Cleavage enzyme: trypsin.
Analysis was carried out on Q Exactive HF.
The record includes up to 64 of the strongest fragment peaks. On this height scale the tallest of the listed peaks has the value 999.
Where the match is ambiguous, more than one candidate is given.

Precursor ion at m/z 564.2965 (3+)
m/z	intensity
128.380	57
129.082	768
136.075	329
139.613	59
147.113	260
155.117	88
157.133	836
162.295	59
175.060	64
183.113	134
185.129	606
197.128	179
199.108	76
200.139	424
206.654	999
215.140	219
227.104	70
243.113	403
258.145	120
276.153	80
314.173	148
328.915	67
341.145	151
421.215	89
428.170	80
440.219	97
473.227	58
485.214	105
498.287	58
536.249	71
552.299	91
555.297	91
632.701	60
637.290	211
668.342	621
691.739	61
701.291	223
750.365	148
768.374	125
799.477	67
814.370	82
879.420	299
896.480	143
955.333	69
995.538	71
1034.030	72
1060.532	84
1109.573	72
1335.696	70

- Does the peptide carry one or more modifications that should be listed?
  No.

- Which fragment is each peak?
  147.11 y1 | 276.15 y2 | 552.30 y4 | 768.37 y6 | 896.48 y7 | 995.54 y8 | 1109.57 y9 | 555.30 y9 2+ | 1335.70 y11 | 668.34 y11 2+ | 243.11 b3 | 258.15 y2-H2O | 421.22 y3-H2O | 750.37 y6-H2O | 440.22 y7-NH3 2+ | 341.15 int. PEN | 136.08 immonium Y

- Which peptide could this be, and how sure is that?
  GANLPENVKSELYEK [90%]

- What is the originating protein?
  DNA-directed RNA polymerase subunit Rpo1C (rpo1C, Q8U0M5), residues 15 to 29.

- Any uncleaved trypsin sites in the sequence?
  1; cleavage was missed after K9.

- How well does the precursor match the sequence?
  The calculated m/z is 564.2931, so the error is +6.1 ppm.